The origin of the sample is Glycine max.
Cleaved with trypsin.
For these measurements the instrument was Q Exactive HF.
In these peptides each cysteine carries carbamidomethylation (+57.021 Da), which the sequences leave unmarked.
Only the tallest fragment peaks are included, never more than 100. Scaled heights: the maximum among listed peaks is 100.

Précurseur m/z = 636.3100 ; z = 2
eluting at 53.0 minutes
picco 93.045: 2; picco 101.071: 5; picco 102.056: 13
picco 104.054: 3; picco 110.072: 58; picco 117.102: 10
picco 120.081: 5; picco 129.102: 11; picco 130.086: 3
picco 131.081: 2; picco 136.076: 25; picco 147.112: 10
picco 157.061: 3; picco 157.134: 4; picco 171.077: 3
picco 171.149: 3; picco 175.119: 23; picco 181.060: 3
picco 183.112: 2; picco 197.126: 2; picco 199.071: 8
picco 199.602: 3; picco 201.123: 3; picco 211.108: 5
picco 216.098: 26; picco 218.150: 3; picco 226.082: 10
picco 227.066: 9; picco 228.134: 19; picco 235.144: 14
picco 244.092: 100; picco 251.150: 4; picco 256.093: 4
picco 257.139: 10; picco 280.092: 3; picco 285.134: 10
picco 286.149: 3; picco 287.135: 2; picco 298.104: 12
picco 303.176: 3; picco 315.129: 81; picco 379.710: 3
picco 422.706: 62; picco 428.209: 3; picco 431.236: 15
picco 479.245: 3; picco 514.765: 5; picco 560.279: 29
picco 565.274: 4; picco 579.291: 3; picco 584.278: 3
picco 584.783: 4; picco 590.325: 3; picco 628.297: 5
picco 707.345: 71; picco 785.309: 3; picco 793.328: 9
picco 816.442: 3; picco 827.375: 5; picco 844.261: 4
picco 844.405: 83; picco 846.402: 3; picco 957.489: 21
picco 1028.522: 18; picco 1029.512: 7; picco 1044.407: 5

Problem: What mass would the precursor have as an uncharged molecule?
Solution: Multiplying (m/z − 1.00728) by 2 gives a neutral mass of 1270.605 Da.

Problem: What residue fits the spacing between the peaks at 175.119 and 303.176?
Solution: The match is glutamine (Q): gap 128.057, residue mass 128.059.

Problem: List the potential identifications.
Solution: NEAIHFEQQR
ID confidence: 99%

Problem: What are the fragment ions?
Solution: 101.071 is imm. Q, 102.056 is imm. E, 110.072 is imm. H, 120.081 is imm. F, 175.119 is y1, 216.098 is a2, 226.082 is b2-H2O, 227.066 is b2-NH3, 244.092 is b2, 251.150 is int IH, 257.139 is int HF-CO, 285.134 is int HF, 286.149 is y2-NH3, 287.135 is a3, 298.104 is b3-NH3, 303.176 is y2, 315.129 is b3, 422.706 is y6(2+), 428.209 is b4, 431.236 is y3, 479.245 is y7(2+), 514.765 is y8(2+), 560.279 is y4, 565.274 is b5, 579.291 is y9(2+), 707.345 is y5, 827.375 is y6-NH3, 844.405 is y6, 957.489 is y7, 1028.522 is y8